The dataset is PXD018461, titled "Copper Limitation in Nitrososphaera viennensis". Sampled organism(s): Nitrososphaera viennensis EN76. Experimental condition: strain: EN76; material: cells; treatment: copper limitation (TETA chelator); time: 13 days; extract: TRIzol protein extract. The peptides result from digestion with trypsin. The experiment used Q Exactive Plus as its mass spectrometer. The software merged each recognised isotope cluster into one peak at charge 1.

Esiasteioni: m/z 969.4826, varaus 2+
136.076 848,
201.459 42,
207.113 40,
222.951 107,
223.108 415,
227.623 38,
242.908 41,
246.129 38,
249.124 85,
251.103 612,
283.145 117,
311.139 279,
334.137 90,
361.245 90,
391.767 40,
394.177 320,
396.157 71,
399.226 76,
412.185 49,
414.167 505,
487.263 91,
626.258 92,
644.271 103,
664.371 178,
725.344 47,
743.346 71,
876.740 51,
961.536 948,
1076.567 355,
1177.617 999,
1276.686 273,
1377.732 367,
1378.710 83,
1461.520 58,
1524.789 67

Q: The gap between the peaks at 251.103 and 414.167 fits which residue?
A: Measured gap 163.064 versus residue mass 163.063: a match to tyrosine (Y).

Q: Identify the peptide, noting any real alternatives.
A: SYYFTVTDPTVTAMTLK, very strong

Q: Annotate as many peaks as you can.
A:
- 1177.617: y11
- 961.536: y9
- 136.076: Y immonium
- 251.103: b2
- 414.167: b3
- 223.108: a2
- 1377.732: y13
- 1076.567: y10
- 394.177: internal YFT-H2O
- 311.139: internal YF
- 1276.686: y12
- 664.371: y6
- 283.145: internal YF-CO
- 644.271: b5-H2O
- 361.245: y3
- 249.124: internal FT
- 399.226: internal PTVT
- 396.157: b3-H2O
- 743.346: b6-H2O
- 1524.789: y14
- 412.185: internal YFT

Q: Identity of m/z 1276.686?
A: At m/z 1276.686: y12, corresponding to the last 12 residues (VTDPTVTAMTLK), charge 1+.

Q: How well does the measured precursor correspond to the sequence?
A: The computed m/z is 969.4819; the error is therefore +0.7 ppm.

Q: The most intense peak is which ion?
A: Assignment for m/z 1177.617: y11, i.e. the last 11 residues (TDPTVTAMTLK), charge 1+.